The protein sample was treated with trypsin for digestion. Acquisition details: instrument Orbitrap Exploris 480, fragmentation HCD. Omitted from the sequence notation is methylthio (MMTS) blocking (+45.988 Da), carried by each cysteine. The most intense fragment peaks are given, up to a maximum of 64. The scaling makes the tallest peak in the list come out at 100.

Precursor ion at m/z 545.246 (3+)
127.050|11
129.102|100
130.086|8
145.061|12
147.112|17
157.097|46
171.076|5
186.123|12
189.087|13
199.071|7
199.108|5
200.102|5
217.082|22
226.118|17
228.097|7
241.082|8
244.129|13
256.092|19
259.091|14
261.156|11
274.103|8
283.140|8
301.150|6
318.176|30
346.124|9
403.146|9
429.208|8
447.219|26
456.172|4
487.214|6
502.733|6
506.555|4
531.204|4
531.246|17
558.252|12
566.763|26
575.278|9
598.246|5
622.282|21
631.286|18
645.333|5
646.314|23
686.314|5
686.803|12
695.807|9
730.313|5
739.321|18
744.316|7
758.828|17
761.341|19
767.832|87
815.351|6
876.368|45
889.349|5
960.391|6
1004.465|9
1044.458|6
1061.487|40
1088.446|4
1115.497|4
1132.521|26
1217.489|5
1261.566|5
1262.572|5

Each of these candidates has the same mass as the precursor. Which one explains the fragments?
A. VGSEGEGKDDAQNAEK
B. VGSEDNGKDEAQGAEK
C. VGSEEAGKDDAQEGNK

Candidate C, VGSEEAGKDDAQEGNK. The number of matched b and y ions is 9 for A, 9 for B and 22 for C.

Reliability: confident
Annotated peaks: 127.050 (GS-H2O internal); 129.102 (a2+); 130.086 (y1-NH3+); 145.061 (GS internal); 147.112 (y1+); 157.097 (b2+); 186.123 (GK internal); 189.087 (SE-CO internal); 199.071 (SE-H2O internal); 200.102 (AQ internal); 217.082 (SE internal); 226.118 (b3-H2O+); 241.082 (EE-H2O internal); 244.129 (b3+); 256.092 (GSE-H2O internal); 259.091 (EE internal); 261.156 (y2+); 274.103 (GSE internal); 301.150 (y3-NH3+); 318.176 (y3+); 346.124 (SEE internal); 403.146 (GSEE internal); 429.208 (y4-H2O+); 447.219 (y4+); 502.733 (y9++); 531.246 (y10++); 558.252 (y5-NH3+); 566.763 (y11++); 575.278 (y5+); 622.282 (y12-H2O++); 631.286 (y12++); 646.314 (y6+); 686.803 (y13-H2O++); 695.807 (y13++); 730.313 (y14-H2O++); 739.321 (y14++); 744.316 (b15++); 758.828 (y15-H2O++); 761.341 (y7+); 767.832 (y15++); 876.368 (y8+); 1004.465 (y9+); 1044.458 (y10-NH3+); 1061.487 (y10+); 1115.497 (y11-NH3+); 1132.521 (y11+); 1261.566 (y12+); 1262.572 (y12+ iso1)